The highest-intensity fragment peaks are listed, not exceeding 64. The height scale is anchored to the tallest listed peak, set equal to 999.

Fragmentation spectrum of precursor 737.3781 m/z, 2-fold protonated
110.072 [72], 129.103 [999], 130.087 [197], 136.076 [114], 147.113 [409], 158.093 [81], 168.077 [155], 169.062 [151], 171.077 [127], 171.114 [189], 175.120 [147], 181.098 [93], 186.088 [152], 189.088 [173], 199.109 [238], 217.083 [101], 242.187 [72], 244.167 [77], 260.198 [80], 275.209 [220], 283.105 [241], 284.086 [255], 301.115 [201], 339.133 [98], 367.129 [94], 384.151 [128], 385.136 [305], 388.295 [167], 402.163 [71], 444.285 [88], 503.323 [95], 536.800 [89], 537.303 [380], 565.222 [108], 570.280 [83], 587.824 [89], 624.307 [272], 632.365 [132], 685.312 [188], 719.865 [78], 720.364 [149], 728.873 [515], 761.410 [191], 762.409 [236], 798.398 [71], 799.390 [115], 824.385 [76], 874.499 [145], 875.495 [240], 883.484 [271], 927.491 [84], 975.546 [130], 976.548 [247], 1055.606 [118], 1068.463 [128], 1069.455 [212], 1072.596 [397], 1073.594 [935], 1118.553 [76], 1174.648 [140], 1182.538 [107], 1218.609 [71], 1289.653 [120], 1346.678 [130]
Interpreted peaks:
147.113  y1
275.209  y2
388.295  y3
503.323  y4
632.365  y5
761.410  y6
874.499  y7
975.546  y8
1072.596  y9
536.800  y9^2
186.088  b2
301.115  b3
402.163  b4
129.103  y1-H2O
130.087  y1-NH3
168.077  b2-H2O
169.062  b2-NH3
283.105  b3-H2O
284.086  b3-NH3
384.151  b4-H2O
385.136  b4-NH3
824.385  b8-H2O
1068.463  b10-H2O
1182.538  b11-NH3
158.093  a2
728.873  p-NH3^2
570.280  int PTLEE
685.312  int PTLEED
Sequences that fit: {"QGDTPTLEEDLKK": 0.99}
Modified residues: none | Calculated monoisotopic mass: 1472.7359 Da | Backbone bonds with an ion: 11 of 12 | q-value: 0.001 | Protein match: Triacylglycerol hydrolase DDHD2 (DDHD2, O94830) | Organism: Homo sapiens | Peptide ends: one end was not made by the enzyme | Stretches of unproven order: Q1-G2

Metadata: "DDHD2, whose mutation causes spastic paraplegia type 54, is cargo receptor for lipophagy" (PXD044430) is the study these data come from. The sample was sourced from Homo sapiens. Conditions of this sample: strain: 293T; material: cell lysate; genotype: FLAG-DDHD2 overexpression; treatment: oleic acid; extract: anti-FLAG immunoprecipitation. Enzyme: trypsin. Acquisition: HCD on Orbitrap Fusion Lumos.